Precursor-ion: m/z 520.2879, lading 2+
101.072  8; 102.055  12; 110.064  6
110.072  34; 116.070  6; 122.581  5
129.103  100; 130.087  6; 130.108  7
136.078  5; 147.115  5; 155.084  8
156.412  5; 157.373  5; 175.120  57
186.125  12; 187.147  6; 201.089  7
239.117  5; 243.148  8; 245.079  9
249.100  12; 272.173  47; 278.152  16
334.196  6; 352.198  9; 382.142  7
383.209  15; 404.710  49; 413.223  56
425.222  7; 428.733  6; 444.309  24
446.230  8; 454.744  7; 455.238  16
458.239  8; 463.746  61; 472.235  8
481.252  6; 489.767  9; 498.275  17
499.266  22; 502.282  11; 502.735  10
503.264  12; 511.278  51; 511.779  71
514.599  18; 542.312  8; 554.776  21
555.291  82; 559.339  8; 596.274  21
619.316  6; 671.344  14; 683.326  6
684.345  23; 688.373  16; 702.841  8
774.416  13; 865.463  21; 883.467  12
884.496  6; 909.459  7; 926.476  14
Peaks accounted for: y1+ (175.120); y3+ (444.309); y4+ (559.339); y5+ (688.373); y6++ (413.223); y7+ (926.476); y7++ (463.746); b3+ (352.198); b4+ (481.252); b5+ (596.274); b7+ (865.463); y4-NH3+ (542.312); y5-NH3+ (671.344); y6-NH3++ (404.710); y7-NH3+ (909.459); y7-H2O++ (454.744); y7-NH3++ (455.238); b3-H2O+ (334.196); a2+ (187.147); precursor-H2O++ (511.278); precursor-NH3++ (511.779); int. TH (239.117); int. ED (245.079); int. HED (382.142); imm E (102.055); imm H (110.072)
Leading candidate: LTHEDLRR, 0.99
Formula: C43H74N16O14 | Theoretical neutral mass: 1038.5570 Da | Bonds covered: 6 of 7

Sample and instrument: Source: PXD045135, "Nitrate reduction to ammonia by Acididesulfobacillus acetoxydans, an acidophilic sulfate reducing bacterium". Taxonomy: Acididesulfobacillus acetoxydans. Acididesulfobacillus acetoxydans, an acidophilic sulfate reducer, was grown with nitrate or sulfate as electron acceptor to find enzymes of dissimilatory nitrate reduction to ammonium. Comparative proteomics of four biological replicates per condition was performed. Experimental condition: strain: DSM 29876; material: cells; medium: anoxic basal medium with glycerol and yeast extract; time: mid-exponential phase; treatment: nitrate as electron acceptor (20 mM nitrate). The proteins were cleaved with trypsin. Precursors were fragmented using HCD; instrument: Orbitrap Exploris 480.